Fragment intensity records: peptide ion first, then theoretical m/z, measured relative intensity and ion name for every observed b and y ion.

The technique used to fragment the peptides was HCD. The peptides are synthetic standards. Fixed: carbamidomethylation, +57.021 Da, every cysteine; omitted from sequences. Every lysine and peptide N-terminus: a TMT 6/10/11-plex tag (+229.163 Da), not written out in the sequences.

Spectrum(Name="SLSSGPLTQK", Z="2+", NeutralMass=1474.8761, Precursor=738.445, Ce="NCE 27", mz=[317.20,376.28,430.29,504.33,517.32,604.35,605.38,661.37,718.47,815.52,871.51,872.54,959.57,972.56,1046.60,1100.61,1159.69], intensity=[930,1000,990,580,710,680,570,690,110,620,350,810,500,260,610,240,290], annotation=["b1","y1","b2","y2","b3","b4","y3","b5","y4","y5","b7","y6","y7","b8","y8","b9","y9"])

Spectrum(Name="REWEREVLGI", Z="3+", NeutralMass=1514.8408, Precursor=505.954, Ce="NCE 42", mz=[132.10,189.12,193.64,258.16,351.20,386.27,415.72,493.77,558.29,607.83,664.37,692.88,815.46,830.44,1001.54], intensity=[917,1000,333,250,83,125,333,333,750,458,208,125,83,167,125], annotation=["y1","y2","b1++","b2++","b3++","b1","b4++","b5++","b6++","b7++","b8++","b9++","y7","b4","y8"])

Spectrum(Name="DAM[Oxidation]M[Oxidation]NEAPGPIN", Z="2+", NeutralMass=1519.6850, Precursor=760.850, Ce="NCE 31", mz=[133.06,246.14,343.20,345.20,400.22,416.23,497.27,563.27,568.31,710.31,824.35,953.39,1024.43,1178.50], intensity=[10,20,220,30,80,20,1000,40,60,30,20,170,500,50], annotation=["y1","y2","y3","b1","y4","b2","y5","b3","y6","b4","b5","b6","b7","b9"])

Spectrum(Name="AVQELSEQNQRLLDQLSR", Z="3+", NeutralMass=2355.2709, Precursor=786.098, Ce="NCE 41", mz=[175.12,262.15,301.21,375.24,400.28,500.80,503.29,528.33,564.83,618.32,621.85,657.38,685.88,731.40,756.90,770.46,793.92,813.44,844.49,850.46,857.49,869.99,914.98,927.50,979.01,986.54,991.53,1028.54,1091.59,1114.59,1228.64], intensity=[500,120,540,90,400,10,1000,340,20,170,20,660,110,170,90,230,30,40,180,60,120,40,30,300,30,70,50,40,50,30,20], annotation=["y1","y2","b1","y3","b2","y8++","y4","b3","y9++","y5","y10++","b4","y11++","y6","b11++","b5","y13++","b12++","y7","y14++","b6","b13++","y15++","b14++","y16++","b7","b15++","y17++","b17++","b8","b9"])